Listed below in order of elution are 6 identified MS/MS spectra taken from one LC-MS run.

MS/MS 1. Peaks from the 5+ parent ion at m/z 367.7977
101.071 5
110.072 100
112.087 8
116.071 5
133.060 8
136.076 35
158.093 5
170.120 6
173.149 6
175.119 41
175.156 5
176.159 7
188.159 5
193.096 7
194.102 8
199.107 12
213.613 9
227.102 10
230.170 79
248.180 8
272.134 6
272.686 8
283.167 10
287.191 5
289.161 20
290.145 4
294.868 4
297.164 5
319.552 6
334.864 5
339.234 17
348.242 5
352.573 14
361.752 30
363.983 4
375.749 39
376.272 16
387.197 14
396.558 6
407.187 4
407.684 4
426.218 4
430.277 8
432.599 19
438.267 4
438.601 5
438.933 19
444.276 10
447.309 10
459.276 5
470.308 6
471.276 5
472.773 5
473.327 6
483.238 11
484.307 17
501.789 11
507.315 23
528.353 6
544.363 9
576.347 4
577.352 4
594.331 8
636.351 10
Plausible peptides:
- [TMT6plex]-YK[TMT6plex]HDQGYGHNR selected as M+2 (0.99)
Fragment annotation:
101.071 5 immonium Q
110.072 100 immonium H
112.087 8 immonium R-NH3
116.071 5 unassigned
133.060 8 unassigned
136.076 35 immonium Y
158.093 5 y1-NH3
170.120 6 unassigned
173.149 6 unassigned
175.119 41 y1
175.156 5 unassigned
176.159 7 unassigned
188.159 5 unassigned
193.096 7 unassigned
194.102 8 unassigned
199.107 12 unassigned
213.613 9 y3++
227.102 10 unassigned
230.170 79 intact tag
248.180 8 unassigned
272.134 6 y2-NH3
272.686 8 unassigned
283.167 10 unassigned
287.191 5 unassigned
289.161 20 y2
290.145 4 unassigned
294.868 4 unassigned
297.164 5 unassigned
319.552 6 unassigned
334.864 5 b4+++
339.234 17 unassigned
348.242 5 unassigned
352.573 14 unassigned
361.752 30 unassigned
363.983 4 unassigned
375.749 39 b2++
376.272 16 unassigned
387.197 14 unassigned
396.558 6 b6+++
407.187 4 unassigned
407.684 4 y7-NH3++
426.218 4 y3
430.277 8 unassigned
432.599 19 unassigned
438.267 4 unassigned
438.601 5 unassigned
438.933 19 unassigned
444.276 10 b3++
447.309 10 unassigned
459.276 5 unassigned
470.308 6 unassigned
471.276 5 unassigned
472.773 5 unassigned
473.327 6 unassigned
483.238 11 y4
484.307 17 unassigned
501.789 11 b4++
507.315 23 unassigned
528.353 6 unassigned
544.363 9 unassigned
576.347 4 unassigned
577.352 4 unassigned
594.331 8 b6++
636.351 10 unassigned

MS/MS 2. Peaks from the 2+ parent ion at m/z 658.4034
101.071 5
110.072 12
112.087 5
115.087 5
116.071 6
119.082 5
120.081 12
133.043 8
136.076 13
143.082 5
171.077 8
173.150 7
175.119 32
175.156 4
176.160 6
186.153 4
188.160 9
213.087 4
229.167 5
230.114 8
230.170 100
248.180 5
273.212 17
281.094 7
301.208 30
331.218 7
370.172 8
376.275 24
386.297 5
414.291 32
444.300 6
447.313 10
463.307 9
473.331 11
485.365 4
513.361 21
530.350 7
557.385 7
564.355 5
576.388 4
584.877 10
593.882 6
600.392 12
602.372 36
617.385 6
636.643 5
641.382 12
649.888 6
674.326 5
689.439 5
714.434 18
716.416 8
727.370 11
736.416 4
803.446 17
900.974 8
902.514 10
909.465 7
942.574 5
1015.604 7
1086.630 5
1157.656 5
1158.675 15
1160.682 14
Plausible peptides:
- [TMT6plex]-ALVSNPK[TMT6plex]E (0.99)
Fragment annotation:
101.071 5 unassigned
110.072 12 unassigned
112.087 5 unassigned
115.087 5 unassigned
116.071 6 unassigned
119.082 5 unassigned
120.081 12 unassigned
133.043 8 unassigned
136.076 13 unassigned
143.082 5 unassigned
171.077 8 unassigned
173.150 7 unassigned
175.119 32 unassigned
175.156 4 unassigned
176.160 6 unassigned
186.153 4 unassigned
188.160 9 unassigned
213.087 4 unassigned
229.167 5 unassigned
230.114 8 unassigned
230.170 100 intact tag
248.180 5 unassigned
273.212 17 a1
281.094 7 unassigned
301.208 30 b1
331.218 7 unassigned
370.172 8 unassigned
376.275 24 unassigned
386.297 5 a2
414.291 32 b2
444.300 6 unassigned
447.313 10 unassigned
463.307 9 unassigned
473.331 11 unassigned
485.365 4 a3
513.361 21 b3
530.350 7 unassigned
557.385 7 unassigned
564.355 5 unassigned
576.388 4 unassigned
584.877 10 b7++
593.882 6 unassigned
600.392 12 b4
602.372 36 y3
617.385 6 unassigned
636.643 5 unassigned
641.382 12 unassigned
649.888 6 parent-NH3++
674.326 5 unassigned
689.439 5 unassigned
714.434 18 b5
716.416 8 y4
727.370 11 unassigned
736.416 4 unassigned
803.446 17 y5
900.974 8 unassigned
902.514 10 y6
909.465 7 unassigned
942.574 5 unassigned
1015.604 7 y7
1086.630 5 unassigned
1157.656 5 unassigned
1158.675 15 unassigned
1160.682 14 unassigned

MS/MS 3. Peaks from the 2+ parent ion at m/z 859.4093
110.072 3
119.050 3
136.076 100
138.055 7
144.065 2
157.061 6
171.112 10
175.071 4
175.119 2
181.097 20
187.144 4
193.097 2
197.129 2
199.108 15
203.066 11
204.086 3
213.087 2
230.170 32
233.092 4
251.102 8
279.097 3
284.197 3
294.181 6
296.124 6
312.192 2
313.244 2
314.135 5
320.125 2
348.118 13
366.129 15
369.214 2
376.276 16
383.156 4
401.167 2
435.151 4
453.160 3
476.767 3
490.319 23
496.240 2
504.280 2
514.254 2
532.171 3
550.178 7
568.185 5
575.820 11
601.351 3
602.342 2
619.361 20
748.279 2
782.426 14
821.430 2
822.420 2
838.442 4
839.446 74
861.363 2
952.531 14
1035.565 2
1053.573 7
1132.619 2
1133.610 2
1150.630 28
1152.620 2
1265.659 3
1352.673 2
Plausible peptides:
- SDYSDPTIGYENK[TMT6plex] (0.99)
Fragment annotation:
110.072 3 unassigned
119.050 3 unassigned
136.076 100 immonium Y
138.055 7 unassigned
144.065 2 unassigned
157.061 6 unassigned
171.112 10 int IG
175.071 4 a2
175.119 2 unassigned
181.097 20 int PT-H2O
187.144 4 unassigned
193.097 2 unassigned
197.129 2 unassigned
199.108 15 int PT
203.066 11 b2
204.086 3 unassigned
213.087 2 int DP
230.170 32 intact tag
233.092 4 int YS-H2O
251.102 8 int YS
279.097 3 int DY
284.197 3 unassigned
294.181 6 int PTI-H2O
296.124 6 int DPT-H2O
312.192 2 int PTI
313.244 2 unassigned
314.135 5 int DPT
320.125 2 unassigned
348.118 13 b3-H2O
366.129 15 b3
369.214 2 int PTIG
376.276 16 y1
383.156 4 unassigned
401.167 2 int SDPT
435.151 4 b4-H2O
453.160 3 b4
476.767 3 y6++
490.319 23 y2
496.240 2 unassigned
504.280 2 unassigned
514.254 2 unassigned
532.171 3 unassigned
550.178 7 b5-H2O
568.185 5 b5
575.820 11 y8++
601.351 3 y3-H2O
602.342 2 unassigned
619.361 20 y3
748.279 2 b7-H2O
782.426 14 y4
821.430 2 y5-H2O
822.420 2 y5-NH3
838.442 4 unassigned
839.446 74 y5
861.363 2 b8-H2O
952.531 14 y6
1035.565 2 y7-H2O
1053.573 7 y7
1132.619 2 y8-H2O
1133.610 2 y8-NH3
1150.630 28 y8
1152.620 2 unassigned
1265.659 3 y9
1352.673 2 unassigned

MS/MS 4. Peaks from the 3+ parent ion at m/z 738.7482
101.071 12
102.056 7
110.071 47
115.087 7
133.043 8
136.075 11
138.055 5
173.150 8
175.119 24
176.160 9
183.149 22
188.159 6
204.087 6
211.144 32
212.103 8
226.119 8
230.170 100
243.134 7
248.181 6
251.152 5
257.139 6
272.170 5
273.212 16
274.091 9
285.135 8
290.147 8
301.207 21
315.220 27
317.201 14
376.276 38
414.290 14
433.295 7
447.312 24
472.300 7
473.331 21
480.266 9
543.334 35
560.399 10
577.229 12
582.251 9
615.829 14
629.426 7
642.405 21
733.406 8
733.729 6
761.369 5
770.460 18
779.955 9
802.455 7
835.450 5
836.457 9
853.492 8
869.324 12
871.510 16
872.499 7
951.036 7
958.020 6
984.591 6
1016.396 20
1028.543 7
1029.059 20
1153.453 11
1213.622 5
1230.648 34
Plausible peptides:
- [TMT6plex]-ALEVQTLPQTC[Carbamidomethyl]DRPK[TMT6plex] (0.99)
Fragment annotation:
101.071 12 immonium Q
102.056 7 immonium E
110.071 47 unassigned
115.087 7 unassigned
133.043 8 immonium C(cam)
136.075 11 unassigned
138.055 5 unassigned
173.150 8 unassigned
175.119 24 unassigned
176.160 9 unassigned
183.149 22 unassigned
188.159 6 unassigned
204.087 6 unassigned
211.144 32 unassigned
212.103 8 unassigned
226.119 8 unassigned
230.170 100 intact tag
243.134 7 unassigned
248.181 6 unassigned
251.152 5 unassigned
257.139 6 unassigned
272.170 5 unassigned
273.212 16 a1
274.091 9 unassigned
285.135 8 unassigned
290.147 8 unassigned
301.207 21 b1
315.220 27 y3++
317.201 14 unassigned
376.276 38 y1
414.290 14 b2
433.295 7 unassigned
447.312 24 unassigned
472.300 7 unassigned
473.331 21 y2
480.266 9 unassigned
543.334 35 b3
560.399 10 unassigned
577.229 12 unassigned
582.251 9 unassigned
615.829 14 y8++
629.426 7 y3
642.405 21 b4
733.406 8 unassigned
733.729 6 unassigned
761.369 5 unassigned
770.460 18 b5
779.955 9 unassigned
802.455 7 unassigned
835.450 5 unassigned
836.457 9 y12++
853.492 8 b6-H2O
869.324 12 unassigned
871.510 16 b6
872.499 7 unassigned
951.036 7 unassigned
958.020 6 unassigned
984.591 6 b7
1016.396 20 unassigned
1028.543 7 unassigned
1029.059 20 unassigned
1153.453 11 unassigned
1213.622 5 y8-NH3
1230.648 34 y8

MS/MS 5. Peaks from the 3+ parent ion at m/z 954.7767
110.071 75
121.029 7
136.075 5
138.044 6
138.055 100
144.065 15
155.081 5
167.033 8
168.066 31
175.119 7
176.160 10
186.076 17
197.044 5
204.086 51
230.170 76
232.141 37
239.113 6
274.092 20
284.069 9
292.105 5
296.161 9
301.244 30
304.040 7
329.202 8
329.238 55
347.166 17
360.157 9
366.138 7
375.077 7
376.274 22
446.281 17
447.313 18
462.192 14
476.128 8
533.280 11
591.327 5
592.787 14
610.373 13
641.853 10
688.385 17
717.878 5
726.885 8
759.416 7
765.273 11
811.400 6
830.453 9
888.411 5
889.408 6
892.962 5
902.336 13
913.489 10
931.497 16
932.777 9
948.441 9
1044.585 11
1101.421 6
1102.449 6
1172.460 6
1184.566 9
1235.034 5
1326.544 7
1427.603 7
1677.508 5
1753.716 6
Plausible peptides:
- [TMT6plex]-VPFDAATLHTSTAM[Oxidation]AAQHGMDDDGR selected as M+2 (0.98)
Fragment annotation:
110.071 75 immonium H
121.029 7 unassigned
136.075 5 unassigned
138.044 6 unassigned
138.055 100 unassigned
144.065 15 unassigned
155.081 5 unassigned
167.033 8 unassigned
168.066 31 unassigned
175.119 7 y1
176.160 10 unassigned
186.076 17 unassigned
197.044 5 unassigned
204.086 51 unassigned
230.170 76 intact tag
232.141 37 y2
239.113 6 unassigned
274.092 20 unassigned
284.069 9 unassigned
292.105 5 unassigned
296.161 9 unassigned
301.244 30 a1
304.040 7 unassigned
329.202 8 unassigned
329.238 55 b1
347.166 17 y3
360.157 9 unassigned
366.138 7 unassigned
375.077 7 unassigned
376.274 22 unassigned
446.281 17 unassigned
447.313 18 unassigned
462.192 14 y4
476.128 8 unassigned
533.280 11 unassigned
591.327 5 b9++
592.787 14 unassigned
610.373 13 unassigned
641.853 10 b10++
688.385 17 b4
717.878 5 unassigned
726.885 8 b12-H2O++
759.416 7 b5
765.273 11 y7
811.400 6 unassigned
830.453 9 b6
888.411 5 unassigned
889.408 6 unassigned
892.962 5 unassigned
902.336 13 y8
913.489 10 b7-H2O
931.497 16 b7
932.777 9 parent-CH4SO+++
948.441 9 parent-NH3+++
1044.585 11 b8
1101.421 6 y10
1102.449 6 unassigned
1172.460 6 y11
1184.566 9 unassigned
1235.034 5 unassigned
1326.544 7 y13-CH4SO
1427.603 7 unassigned
1677.508 5 unassigned
1753.716 6 unassigned

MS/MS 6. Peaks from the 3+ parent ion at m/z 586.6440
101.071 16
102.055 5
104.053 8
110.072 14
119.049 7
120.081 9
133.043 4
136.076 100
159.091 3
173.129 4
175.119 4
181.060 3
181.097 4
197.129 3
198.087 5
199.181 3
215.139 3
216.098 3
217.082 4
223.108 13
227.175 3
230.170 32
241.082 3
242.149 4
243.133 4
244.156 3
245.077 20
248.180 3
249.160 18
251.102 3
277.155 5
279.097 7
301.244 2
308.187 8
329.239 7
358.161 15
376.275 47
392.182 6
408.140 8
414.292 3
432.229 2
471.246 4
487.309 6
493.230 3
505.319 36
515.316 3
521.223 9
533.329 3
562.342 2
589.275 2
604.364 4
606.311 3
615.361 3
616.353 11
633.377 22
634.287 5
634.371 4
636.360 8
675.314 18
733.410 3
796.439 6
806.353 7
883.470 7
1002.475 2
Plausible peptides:
- LYDELLQSYQEK[TMT6plex] (0.99)
Fragment annotation:
101.071 16 immonium Q
102.055 5 immonium E
104.053 8 unassigned
110.072 14 unassigned
119.049 7 unassigned
120.081 9 unassigned
133.043 4 unassigned
136.076 100 immonium Y
159.091 3 unassigned
173.129 4 unassigned
175.119 4 unassigned
181.060 3 unassigned
181.097 4 unassigned
197.129 3 unassigned
198.087 5 int QS-H2O
199.181 3 int LL-CO
215.139 3 int EL-CO
216.098 3 int QS
217.082 4 int DE-CO
223.108 13 int SY-CO
227.175 3 int LL
230.170 32 intact tag
241.082 3 unassigned
242.149 4 int LQ
243.133 4 int EL
244.156 3 y2-H2O++
245.077 20 int DE
248.180 3 unassigned
249.160 18 a2
251.102 3 int SY
277.155 5 b2
279.097 7 int YD
301.244 2 unassigned
308.187 8 y3-H2O++
329.239 7 unassigned
358.161 15 int DEL
376.275 47 y1
392.182 6 b3
408.140 8 int YDE
414.292 3 unassigned
432.229 2 unassigned
471.246 4 int DELL
487.309 6 y2-H2O
493.230 3 a4
505.319 36 y2
515.316 3 unassigned
521.223 9 b4
533.329 3 unassigned
562.342 2 unassigned
589.275 2 unassigned
604.364 4 unassigned
606.311 3 unassigned
615.361 3 y3-H2O
616.353 11 y3-NH3
633.377 22 y3
634.287 5 unassigned
634.371 4 unassigned
636.360 8 unassigned
675.314 18 unassigned
733.410 3 unassigned
796.439 6 y4
806.353 7 unassigned
883.470 7 y5
1002.475 2 unassigned

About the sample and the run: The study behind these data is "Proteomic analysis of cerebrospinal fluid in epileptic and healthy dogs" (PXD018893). Taxonomy: Canis lupus familiaris. Cerebrospinal fluid proteomes of healthy dogs, dogs with idiopathic epilepsy with or without antiepileptic medication, and dogs with seizures due to structural brain abnormalities were compared. Individual samples were TMT-labelled and multiplexed with a pooled internal standard. Sample conditions: material: cerebrospinal fluid. Enzyme: trypsin. Run on Q Exactive Plus.